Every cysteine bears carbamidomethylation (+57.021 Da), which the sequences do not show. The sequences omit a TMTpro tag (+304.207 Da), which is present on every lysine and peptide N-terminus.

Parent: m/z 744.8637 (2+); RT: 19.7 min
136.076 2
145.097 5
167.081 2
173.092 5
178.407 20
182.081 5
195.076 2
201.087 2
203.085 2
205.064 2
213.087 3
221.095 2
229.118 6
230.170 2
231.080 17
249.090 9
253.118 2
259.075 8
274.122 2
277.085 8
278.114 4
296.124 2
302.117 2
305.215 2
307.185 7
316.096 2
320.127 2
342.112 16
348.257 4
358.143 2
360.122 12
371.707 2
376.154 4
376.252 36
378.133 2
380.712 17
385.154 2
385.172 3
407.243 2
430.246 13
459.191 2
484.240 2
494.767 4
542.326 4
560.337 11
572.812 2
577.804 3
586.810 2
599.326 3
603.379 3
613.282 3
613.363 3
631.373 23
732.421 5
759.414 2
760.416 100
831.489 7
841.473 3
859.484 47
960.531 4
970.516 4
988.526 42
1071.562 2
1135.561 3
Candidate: APSAEVEM[Oxidation]TAY (prob. 99%)
PTMs: oxidation on M8
Chemical formula: C58[13C]7H102N12[15N]2O23S
Calculated mass: 1487.7139 Da
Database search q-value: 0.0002
Protein: Alpha-2-macroglobulin (A2M, Q7SIH1)
Location: 1238-1248
Order not shown by the fragments: P2-S3
Fragment annotation: {"136.076": "Y immonium", "145.097": "int. TA-CO", "173.092": "int. TA", "182.081": "y(1)", "201.087": "int. AE", "221.095": "int. M[Oxidation]T-CO", "229.118": "int. EV", "231.080": "int. M[Oxidation]T-H2O", "249.090": "int. M[Oxidation]T", "253.118": "y(2)", "259.075": "int. EM[Oxidation]-H2O", "277.085": "int. EM[Oxidation]", "302.117": "int. M[Oxidation]TA-H2O", "305.215": "cleaved tag", "320.127": "int. M[Oxidation]TA", "348.257": "a(1)", "358.143": "int. VEM[Oxidation]-H2O", "360.122": "int. EM[Oxidation]T-H2O", "376.154": "int. VEM[Oxidation]", "376.252": "b(1)", "378.133": "int. EM[Oxidation]T", "385.172": "int. PSAE", "484.240": "int. PSAEV", "542.326": "b(3)-H2O", "560.337": "b(3)", "603.379": "a(4)", "613.282": "int. PSAEVE", "613.363": "b(4)-H2O", "631.373": "b(4)", "732.421": "a(5)", "760.416": "b(5)", "831.489": "a(6)", "841.473": "b(6)-H2O", "859.484": "b(6)", "960.531": "a(7)", "970.516": "b(7)-H2O", "988.526": "b(7)", "1071.562": "b(8)-CH4SO", "1135.561": "b(8)"}

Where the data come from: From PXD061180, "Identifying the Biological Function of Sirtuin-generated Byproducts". The sample analysed here came from Homo sapiens. Recorded for this sample: strain: HCT116; material: cell lysate; extract: soluble fraction after 48-58 °C heat gradient; multiplexed treatments: water control, O-acetyl-ADP-ribose, ADP-ribose, nicotinamide, NAD, AMP (1 mM each). The digestion used trypsin. The instrument in this experiment was Orbitrap Fusion Lumos; ions were fragmented by HCD.